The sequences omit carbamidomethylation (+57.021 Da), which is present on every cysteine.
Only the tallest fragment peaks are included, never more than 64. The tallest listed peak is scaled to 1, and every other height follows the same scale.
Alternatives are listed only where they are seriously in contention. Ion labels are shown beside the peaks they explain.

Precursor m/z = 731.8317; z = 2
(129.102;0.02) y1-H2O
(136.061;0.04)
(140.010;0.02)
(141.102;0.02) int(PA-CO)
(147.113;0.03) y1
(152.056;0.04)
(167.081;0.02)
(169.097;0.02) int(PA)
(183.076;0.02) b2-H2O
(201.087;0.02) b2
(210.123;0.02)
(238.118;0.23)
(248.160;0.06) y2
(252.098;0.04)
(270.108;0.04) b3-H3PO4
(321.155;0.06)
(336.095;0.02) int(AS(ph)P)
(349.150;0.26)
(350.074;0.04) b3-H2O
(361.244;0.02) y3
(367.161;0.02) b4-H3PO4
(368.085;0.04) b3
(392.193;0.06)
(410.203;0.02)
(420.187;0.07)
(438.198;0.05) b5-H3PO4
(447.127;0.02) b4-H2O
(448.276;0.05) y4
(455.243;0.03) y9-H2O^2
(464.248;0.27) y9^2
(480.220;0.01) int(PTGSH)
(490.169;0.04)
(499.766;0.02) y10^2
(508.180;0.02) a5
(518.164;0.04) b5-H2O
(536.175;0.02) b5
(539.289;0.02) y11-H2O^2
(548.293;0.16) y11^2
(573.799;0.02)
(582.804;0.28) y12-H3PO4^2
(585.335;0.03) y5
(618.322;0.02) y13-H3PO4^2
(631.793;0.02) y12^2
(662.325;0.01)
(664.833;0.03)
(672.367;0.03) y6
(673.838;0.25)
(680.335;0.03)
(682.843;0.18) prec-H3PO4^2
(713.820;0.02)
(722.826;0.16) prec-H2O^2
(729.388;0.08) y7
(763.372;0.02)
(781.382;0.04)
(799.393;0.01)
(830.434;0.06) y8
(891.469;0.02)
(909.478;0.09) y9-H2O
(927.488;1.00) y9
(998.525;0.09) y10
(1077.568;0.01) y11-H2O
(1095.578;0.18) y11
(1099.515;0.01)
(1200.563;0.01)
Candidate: EAS(ph)PAPTGSHSLTK
Reliability: 0.99
Monoisotopic mass: 1461.6501 Da
Mass error: -0.8 ppm
Order not shown by the fragments: E1-A2

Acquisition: The study covers Saccharomyces cerevisiae and Homo sapiens. The sample: extract: phosphopeptides (Fe(III)-IMAC enrichment). Spectrometer: Orbitrap Fusion Lumos.